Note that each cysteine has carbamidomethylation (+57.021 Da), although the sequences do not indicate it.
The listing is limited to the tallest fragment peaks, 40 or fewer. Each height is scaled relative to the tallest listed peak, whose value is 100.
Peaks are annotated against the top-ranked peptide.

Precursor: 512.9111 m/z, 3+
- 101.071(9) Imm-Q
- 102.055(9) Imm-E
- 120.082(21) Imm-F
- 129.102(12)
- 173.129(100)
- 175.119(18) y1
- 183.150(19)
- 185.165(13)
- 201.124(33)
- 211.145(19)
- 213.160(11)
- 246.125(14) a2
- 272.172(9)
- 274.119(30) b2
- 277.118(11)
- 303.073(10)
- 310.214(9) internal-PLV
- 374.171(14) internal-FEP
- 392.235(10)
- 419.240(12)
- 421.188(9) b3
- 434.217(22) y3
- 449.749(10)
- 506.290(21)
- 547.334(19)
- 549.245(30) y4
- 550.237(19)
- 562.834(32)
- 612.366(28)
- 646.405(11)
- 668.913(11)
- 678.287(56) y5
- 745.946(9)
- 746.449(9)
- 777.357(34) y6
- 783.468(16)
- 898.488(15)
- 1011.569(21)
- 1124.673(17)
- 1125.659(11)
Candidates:
1. SWFEPLVEDMQR | almost certain, 99%
Mods: none
Chemical formula: C69H101N17O21S
Theoretical neutral mass: 1535.7079 Da
Precursor error: +2.3 ppm
Matched intensity: 35%
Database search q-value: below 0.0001
Measured neutral mass: 1535.711 Da
Residues whose order the peaks leave open: S1-W2, E4-L6, M10-Q11
Apparently also in the isolation window: TVSGVNGPLVILDHVKFPR (4+), giving b2 201.124, y2 272.172, y3 419.240, y4 547.334, y5 646.405, y6 783.468, y7 898.488, y8 1011.569

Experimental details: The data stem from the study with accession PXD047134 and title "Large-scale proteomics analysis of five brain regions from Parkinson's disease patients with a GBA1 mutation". Origin (species): Homo sapiens. Recorded for this sample: material: brain tissue; clinical group: idiopathic Parkinson's disease. Digest: trypsin. The instrument in this experiment was Q Exactive HF; ions were fragmented by HCD.